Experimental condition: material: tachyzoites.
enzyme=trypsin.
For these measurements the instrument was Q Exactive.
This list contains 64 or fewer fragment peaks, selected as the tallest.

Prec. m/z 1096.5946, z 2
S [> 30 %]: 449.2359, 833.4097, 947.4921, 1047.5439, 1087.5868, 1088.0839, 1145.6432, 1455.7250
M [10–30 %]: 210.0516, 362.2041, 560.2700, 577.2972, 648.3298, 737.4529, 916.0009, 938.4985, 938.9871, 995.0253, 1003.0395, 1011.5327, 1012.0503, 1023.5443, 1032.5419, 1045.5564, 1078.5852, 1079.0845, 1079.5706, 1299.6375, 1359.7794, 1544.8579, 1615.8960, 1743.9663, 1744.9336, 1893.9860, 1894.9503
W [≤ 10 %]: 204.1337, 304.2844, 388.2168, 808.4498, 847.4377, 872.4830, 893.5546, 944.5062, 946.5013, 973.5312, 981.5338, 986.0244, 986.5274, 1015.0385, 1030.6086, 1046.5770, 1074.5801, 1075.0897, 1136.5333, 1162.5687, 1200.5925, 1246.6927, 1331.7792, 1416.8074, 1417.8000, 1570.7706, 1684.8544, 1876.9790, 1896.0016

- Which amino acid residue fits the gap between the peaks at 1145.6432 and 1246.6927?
  The separation is 101.0495, consistent with threonine (T) at residue mass 101.0477.

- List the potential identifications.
  GIKPILDRHDTIGQAQSGTGK
Probability correct: 0.99

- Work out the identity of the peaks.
  y2 204.1337, y4 362.2041, y5 449.2359, y6 577.2972, y7 648.3298, y9 833.4097, y10 946.5013, y11 1047.5439, y12 1162.5687, y13 1299.6375, y14 1455.7250, y15 1570.7706, y18 1893.9860, y18^2 947.4921, y19^2 1011.5327, b7 737.4529, b8 893.5546, b9 1030.6086, b10 1145.6432, b11 1246.6927, b12 1359.7794, b13 1416.8074, b14 1544.8579, b15 1615.8960, b15^2 808.4498, b16 1743.9663, b16^2 872.4830, b17^2 916.0009, b18^2 944.5062, b19^2 995.0253, b20^2 1023.5443, y6-NH3 560.2700, y18-NH3 1876.9790, y18-H2O^2 938.4985, y18-NH3^2 938.9871, y19-NH3^2 1003.0395, b19-H2O^2 986.0244, b19-NH3^2 986.5274, b20-NH3^2 1015.0385, a12 1331.7792, precursor-H2O^2 1087.5868, precursor-NH3^2 1088.0839, b13+i 1417.8000

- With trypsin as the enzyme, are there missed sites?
  Number missed: 1, directly after R8.

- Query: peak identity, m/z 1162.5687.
  Peak at m/z 1162.5687, assigned y12: the last 12 residues (DTIGQAQSGTGK), charge 1+.